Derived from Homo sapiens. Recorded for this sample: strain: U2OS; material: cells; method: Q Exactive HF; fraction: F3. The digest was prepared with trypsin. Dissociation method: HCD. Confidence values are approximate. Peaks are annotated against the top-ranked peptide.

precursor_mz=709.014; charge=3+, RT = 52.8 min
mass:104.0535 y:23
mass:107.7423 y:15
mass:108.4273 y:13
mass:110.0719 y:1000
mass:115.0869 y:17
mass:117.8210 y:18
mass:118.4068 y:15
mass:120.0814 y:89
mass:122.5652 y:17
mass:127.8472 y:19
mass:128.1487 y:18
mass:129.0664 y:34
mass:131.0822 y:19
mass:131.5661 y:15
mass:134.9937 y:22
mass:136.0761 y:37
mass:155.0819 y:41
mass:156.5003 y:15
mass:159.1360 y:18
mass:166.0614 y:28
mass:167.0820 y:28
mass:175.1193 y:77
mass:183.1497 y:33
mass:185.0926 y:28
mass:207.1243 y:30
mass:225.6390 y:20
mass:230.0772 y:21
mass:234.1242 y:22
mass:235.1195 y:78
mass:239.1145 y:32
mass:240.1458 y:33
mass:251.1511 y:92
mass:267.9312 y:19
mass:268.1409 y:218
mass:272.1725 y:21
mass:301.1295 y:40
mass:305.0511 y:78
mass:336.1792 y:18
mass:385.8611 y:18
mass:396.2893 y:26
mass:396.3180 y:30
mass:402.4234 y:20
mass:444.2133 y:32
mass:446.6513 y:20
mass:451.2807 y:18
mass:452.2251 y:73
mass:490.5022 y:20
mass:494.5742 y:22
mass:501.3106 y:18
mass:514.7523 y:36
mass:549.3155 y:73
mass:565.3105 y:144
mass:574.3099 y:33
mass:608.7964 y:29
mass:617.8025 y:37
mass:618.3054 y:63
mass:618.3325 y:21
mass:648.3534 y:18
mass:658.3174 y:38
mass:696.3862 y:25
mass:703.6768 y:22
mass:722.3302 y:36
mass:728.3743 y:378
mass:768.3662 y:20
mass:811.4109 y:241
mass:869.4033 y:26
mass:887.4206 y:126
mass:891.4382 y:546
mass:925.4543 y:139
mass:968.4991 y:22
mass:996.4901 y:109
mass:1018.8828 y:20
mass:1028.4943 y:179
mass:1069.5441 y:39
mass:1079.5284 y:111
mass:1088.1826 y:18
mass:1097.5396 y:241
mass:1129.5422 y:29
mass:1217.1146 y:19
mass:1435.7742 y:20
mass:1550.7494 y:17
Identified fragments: 175.12 (y1+), 452.23 (y3+), 565.31 (y4+), 728.37 (y5+), 891.44 (y6+), 1028.49 (y7+), 514.75 (y7++), 1129.54 (y8+), 268.14 (b2+), 549.32 (b5+), 696.39 (b6+), 811.41 (b7+), 925.45 (b8+), 996.49 (b9+), 1097.54 (b10+), 617.80 (b11++), 1079.53 (b10-H2O+), 608.80 (b11-H2O++), 240.15 (a2+), 968.50 (a9+), 1069.54 (a10+), 230.08 (int DN), 239.11 (int TH), 301.13 (int HY), 658.32 (int PIAFDN), 110.07 (Imm-H), 120.08 (Imm-F), 136.08 (Imm-Y)
Assignment: (pyro)-QRPIAFDNATHYYLYNR
Match confidence: high
Modified residues: cyclisation to pyroglutamate on the N-terminus
Chemical formula: C98H137N27O27
Theoretical neutral mass: 2124.0177 Da
Intensity explained: 73%
Taxon: Homo sapiens
Neutral mass: 2124.020 Da